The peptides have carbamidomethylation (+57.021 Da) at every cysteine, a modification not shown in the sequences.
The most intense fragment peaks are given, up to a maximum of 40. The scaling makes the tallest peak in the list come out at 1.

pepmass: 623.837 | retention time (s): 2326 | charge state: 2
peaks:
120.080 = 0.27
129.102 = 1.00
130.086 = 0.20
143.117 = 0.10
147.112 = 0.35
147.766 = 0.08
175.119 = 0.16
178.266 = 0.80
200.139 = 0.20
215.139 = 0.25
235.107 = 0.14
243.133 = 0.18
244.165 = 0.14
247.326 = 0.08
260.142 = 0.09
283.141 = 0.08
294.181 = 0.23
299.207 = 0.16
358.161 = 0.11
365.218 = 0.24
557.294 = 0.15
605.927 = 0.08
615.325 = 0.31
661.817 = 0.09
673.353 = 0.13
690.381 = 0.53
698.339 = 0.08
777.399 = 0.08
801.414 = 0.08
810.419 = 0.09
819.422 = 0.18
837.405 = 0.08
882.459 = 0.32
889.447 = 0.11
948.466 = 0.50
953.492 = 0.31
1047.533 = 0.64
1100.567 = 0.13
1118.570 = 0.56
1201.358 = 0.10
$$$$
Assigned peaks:
mz,ion
147.112,y1+ +K
294.181,y2+ +F
365.218,y3+ +A
690.381,y6+ +PLN[+0.9840]
819.422,y7+ +E
948.466,y8+ +E
1047.533,y9+ +V
1118.570,y10+ +A
200.139,b2+ +KA
299.207,b3+ +V
557.294,b5+ +EE
882.459,b8+ +PLN[+0.9840]
953.492,b9+ +A
1100.567,b10+ +F
129.102,y1-H2O+
130.086,y1-NH3+
673.353,y6-NH3+
801.414,y7-H2O+
615.325,parent-NH3++
358.161,internal VEE
120.080,imm(F)
Ranked matches:
- KAVEEPLN[+0.9840]AFK, probability 98%
Mods: deamidation on N8 | Formula: C57H91N13O18 | Protein: Leukocyte surface antigen CD47 (CD47, A0A096NQZ6) | Location: 304-314 | Measured neutral mass: 1245.659 Da | Stretches of unproven order: P6-N8

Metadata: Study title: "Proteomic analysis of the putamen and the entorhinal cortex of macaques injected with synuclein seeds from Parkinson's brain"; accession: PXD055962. Sample details: organism: Papio (baboon). Proteins were digested with trypsin. Setup: Orbitrap Fusion Lumos, HCD.